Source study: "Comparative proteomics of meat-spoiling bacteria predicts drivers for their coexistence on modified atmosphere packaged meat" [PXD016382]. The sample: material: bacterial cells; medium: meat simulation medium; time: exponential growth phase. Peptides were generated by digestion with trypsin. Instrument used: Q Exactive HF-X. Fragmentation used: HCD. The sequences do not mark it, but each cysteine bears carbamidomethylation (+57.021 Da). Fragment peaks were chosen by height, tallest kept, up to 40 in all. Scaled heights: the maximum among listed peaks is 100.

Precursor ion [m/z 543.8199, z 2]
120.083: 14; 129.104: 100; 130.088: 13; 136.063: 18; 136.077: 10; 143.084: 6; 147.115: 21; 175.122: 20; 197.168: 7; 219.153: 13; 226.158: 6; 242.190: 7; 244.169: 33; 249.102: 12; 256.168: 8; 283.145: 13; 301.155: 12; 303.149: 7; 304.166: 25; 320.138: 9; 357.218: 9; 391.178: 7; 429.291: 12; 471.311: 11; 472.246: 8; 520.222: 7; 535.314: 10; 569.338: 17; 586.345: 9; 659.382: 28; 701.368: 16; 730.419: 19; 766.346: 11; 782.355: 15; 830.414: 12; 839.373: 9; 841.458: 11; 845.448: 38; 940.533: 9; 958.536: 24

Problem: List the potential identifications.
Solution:
#1 KLDAPSGTAVK: 99%

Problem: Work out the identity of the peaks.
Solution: 147.115 -> y(1) | 659.382 -> y(7) | 730.419 -> y(8) | 845.448 -> y(9) | 958.536 -> y(10) | 242.190 -> b(2) | 357.218 -> b(3) | 841.458 -> b(9) | 129.104 -> y(1)-H2O | 130.088 -> y(1)-NH3

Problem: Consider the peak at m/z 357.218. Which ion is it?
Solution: The identity of the m/z 357.218 peak is b(3): the first 3 residues (KLD), charge 1+.

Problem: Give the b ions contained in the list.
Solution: b2, b3 and b9.

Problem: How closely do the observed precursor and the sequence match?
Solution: By calculation the m/z is 543.8113, which means an error of +15.8 ppm.

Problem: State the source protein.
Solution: 4-hydroxy-tetrahydrodipicolinate reductase (dapB, A0A291KI08, Brochothrix thermosphacta), residues 160 to 170.